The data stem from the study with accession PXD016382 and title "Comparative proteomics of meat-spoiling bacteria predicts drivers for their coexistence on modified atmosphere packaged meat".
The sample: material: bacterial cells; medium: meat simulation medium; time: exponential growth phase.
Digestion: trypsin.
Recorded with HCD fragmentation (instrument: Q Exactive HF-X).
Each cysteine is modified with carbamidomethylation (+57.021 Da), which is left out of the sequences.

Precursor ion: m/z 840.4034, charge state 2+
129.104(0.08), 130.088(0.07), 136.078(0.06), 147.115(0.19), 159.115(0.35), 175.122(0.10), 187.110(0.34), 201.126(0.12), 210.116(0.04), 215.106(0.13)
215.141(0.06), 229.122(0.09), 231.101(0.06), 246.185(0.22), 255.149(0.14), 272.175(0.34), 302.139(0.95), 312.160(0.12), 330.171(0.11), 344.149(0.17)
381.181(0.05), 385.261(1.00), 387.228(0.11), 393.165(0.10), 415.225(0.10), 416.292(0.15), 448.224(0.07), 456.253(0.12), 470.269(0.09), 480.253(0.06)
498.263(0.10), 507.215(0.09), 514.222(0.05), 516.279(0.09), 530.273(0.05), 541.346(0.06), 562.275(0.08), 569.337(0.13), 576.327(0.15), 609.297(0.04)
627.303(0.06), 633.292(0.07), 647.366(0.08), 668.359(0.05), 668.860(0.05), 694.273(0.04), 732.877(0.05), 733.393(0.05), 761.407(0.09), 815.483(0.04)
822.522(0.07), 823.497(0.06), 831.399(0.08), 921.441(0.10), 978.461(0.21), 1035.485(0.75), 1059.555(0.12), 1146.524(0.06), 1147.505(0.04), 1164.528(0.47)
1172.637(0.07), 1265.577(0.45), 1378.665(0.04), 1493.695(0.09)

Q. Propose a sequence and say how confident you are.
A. SVDLTEGGCNACGIVK (confidence 0.99)

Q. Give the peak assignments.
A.
y1-H2O: 129.104
y1-NH3: 130.088
y1: 147.115
a2: 159.115
b2: 187.110
internal DL-CO: 201.126
internal LT: 215.141
internal DL: 229.122
internal TE: 231.101
y2: 246.185
b3: 302.139
internal DLT-H2O: 312.160
internal DLT: 330.171
a4: 387.228
b4: 415.225
y4: 416.292
b5-H2O: 498.263
b5: 516.279
y5: 576.327
b6-H2O: 627.303
y12^2+: 633.292
y6: 647.366
y7: 761.407
precursor-H2O^2+: 831.399
y8: 921.441
y9: 978.461
y10: 1035.485
y11-H2O: 1146.524
y11-NH3: 1147.505
y11: 1164.528
y12: 1265.577
y13: 1378.665
y14: 1493.695
Further peaks fit a co-eluting peptide: DVEYIEDDKQGVIR (2+, m/z 839.93): y1 175.122, b2 215.106, b3 344.149, b4 507.215, y7 815.483, y9 1059.555, y10 1172.637